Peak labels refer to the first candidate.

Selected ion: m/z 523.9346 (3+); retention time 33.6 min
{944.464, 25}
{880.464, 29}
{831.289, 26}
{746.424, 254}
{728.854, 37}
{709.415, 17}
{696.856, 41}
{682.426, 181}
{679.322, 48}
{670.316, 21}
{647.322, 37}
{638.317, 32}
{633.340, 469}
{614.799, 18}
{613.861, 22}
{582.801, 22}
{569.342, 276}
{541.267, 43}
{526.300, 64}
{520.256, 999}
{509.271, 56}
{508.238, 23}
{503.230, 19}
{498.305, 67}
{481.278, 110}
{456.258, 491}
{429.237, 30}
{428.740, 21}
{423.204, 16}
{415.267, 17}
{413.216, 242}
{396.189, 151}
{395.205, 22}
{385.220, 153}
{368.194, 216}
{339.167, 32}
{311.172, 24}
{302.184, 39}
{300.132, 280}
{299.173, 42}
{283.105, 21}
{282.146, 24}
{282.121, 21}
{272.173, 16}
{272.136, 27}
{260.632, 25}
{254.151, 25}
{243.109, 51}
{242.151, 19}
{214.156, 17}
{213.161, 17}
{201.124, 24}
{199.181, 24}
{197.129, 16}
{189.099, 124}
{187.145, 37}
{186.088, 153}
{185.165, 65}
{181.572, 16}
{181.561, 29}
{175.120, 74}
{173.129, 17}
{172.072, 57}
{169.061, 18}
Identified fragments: 175.120 [y(1) +R], 944.464 [y(7)], 541.267 [y(8)(2+) +H], 614.799 [y(9)(2+) +F], 679.322 [y(10)(2+) +E], 728.854 [y(11)(2+) +V], 213.161 [b(2) +IV], 880.464 [y(7)-64], 582.801 [y(9)-64(2+)], 647.322 [y(10)-64(2+)], 670.316 [y(10)-18(2+)], 696.856 [y(11)-64(2+)], 185.165 [a(2)]
Call: IVEFHSDHM[+15.9949]K[+42.0106]IR - 75%; something unlisted - 25%
Measured neutral mass: 1568.782 Da

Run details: Source species: Saccharomyces cerevisiae. The study measures how much alanine is wrongly incorporated into yeast proteins when cells express one of 57 alanine tRNAs with altered anticodons. Each strain carries a single-copy plasmid with one tRNA variant under doxycycline induction, and the proteome is analysed by LC-MS/MS to detect substitutions of the codon-specified amino acid by alanine. The sample: material: cells; medium: medium lacking leucine and uracil. Proteins were subjected to digestion with trypsin. Precursors were fragmented using HCD; instrument: Orbitrap Eclipse.